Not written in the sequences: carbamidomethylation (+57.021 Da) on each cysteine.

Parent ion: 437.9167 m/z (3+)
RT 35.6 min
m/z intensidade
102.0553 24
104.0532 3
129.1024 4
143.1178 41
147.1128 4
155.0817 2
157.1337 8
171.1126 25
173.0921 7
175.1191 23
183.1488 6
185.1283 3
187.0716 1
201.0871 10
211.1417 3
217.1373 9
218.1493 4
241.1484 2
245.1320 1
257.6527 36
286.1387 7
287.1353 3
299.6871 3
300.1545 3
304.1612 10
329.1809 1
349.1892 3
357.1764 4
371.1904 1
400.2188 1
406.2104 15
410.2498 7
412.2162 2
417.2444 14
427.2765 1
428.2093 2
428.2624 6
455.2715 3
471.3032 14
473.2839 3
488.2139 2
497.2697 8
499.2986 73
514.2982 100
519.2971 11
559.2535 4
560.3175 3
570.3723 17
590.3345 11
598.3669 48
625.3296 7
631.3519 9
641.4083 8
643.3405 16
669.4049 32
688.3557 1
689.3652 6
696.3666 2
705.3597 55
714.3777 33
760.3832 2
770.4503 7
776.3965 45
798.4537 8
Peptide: RVATAVAEPLER (99%)
Modifications: none
Elemental formula: C56H98N18O18
Calculated mass: 1310.7306 Da
Error: -1.8 ppm
Intensity explained: 72%
Precursor neutral mass: 1310.728 Da
What each peak is:
| m/z | ion |
|---|---|
| 102.0553 | imm. E |
| 143.1178 | internal VA-CO |
| 155.0817 | internal AT-H2O |
| 171.1126 | internal VA |
| 173.0921 | internal AT |
| 175.1191 | y1 |
| 201.0871 | internal AE |
| 241.1484 | b5-H2O++ |
| 257.6527 | y4++ |
| 287.1353 | y2-NH3 |
| 299.6871 | b6++ |
| 300.1545 | internal VAE |
| 304.1612 | y2 |
| 329.1809 | y9+++ |
| 371.1904 | internal AVAE |
| 400.2188 | y3-NH3 |
| 410.2498 | b4-H2O |
| 417.2444 | y3 |
| 428.2624 | b4 |
| 471.3032 | a5 |
| 497.2697 | y4-NH3 |
| 499.2986 | b5 |
| 514.2982 | y4 |
| 570.3723 | a6 |
| 598.3669 | b6 |
| 625.3296 | y5-H2O |
| 641.4083 | a7 |
| 643.3405 | y5 |
| 669.4049 | b7 |
| 696.3666 | y6-H2O |
| 714.3777 | y6 |
| 770.4503 | a8 |
| 798.4537 | b8 |

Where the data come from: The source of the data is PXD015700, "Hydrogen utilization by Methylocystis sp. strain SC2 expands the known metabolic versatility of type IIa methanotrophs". Sample source (organism): Methylocystis hydrogenophila. Experimental condition: strain: SC2; material: cells. The proteins were cleaved with trypsin. The experiment used Q Exactive as its mass spectrometer.